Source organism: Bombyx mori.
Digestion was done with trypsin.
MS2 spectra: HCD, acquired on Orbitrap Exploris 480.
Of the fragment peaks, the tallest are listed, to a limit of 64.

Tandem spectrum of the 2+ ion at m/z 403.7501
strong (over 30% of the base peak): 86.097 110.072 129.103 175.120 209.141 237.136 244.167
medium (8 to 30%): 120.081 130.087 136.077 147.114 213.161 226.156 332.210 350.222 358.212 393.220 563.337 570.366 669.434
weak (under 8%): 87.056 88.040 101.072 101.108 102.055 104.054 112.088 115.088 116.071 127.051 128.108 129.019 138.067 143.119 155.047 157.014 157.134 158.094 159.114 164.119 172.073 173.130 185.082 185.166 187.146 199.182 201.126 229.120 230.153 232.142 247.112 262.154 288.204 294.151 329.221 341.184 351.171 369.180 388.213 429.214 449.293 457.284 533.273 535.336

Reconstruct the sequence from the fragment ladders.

Precursor m/z 403.7501, charge 2+, neutral mass 805.486 Da.

y ladder (C-terminus first), start = water + proton (19.018):
y1 147.114: +128.096 = K
y2 244.167: +97.053 = P
y3 358.212: +114.045 = N
y4 457.284: +99.072 = V
y5 570.366: +113.082 = L/I
y6 669.434: +99.068 = V
The gap from the last y ion to the whole peptide (MH+) is 137.06, which corresponds to H

b ladder (N-terminus first), start = proton (1.007):
b2 237.136: +236.129 = a gap that could be H + V
b3 350.222: +113.086 = L/I
b4 449.293: +99.071 = V
b5 563.337: +114.044 = N
Going from the last b ion to the whole peptide (MH+ minus water): 225.15 = a gap that could be K + P

The spectrum is assigned to HVLVNPK, calculated mass 805.481 Da. The steps do not tell L from I, so the letters chosen there are not shown by the ladders.

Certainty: 0.99
Identified fragments: 110.072 imm H, 86.097 imm L/I, 209.141 a2, 129.103 y1-H2O, 244.167 y2, 237.136 b2, 147.114 y1, 570.366 y5, 130.087 y1-NH3, 669.434 y6, 563.337 b5, 358.212 y3, 226.156 y2-H2O, 350.222 b3, 332.210 b3-H2O, 213.161 int. VL, 449.293 b4, 87.056 imm N, 185.166 int. VL-CO, 341.184 y3-NH3, 101.108 imm K, 457.284 y4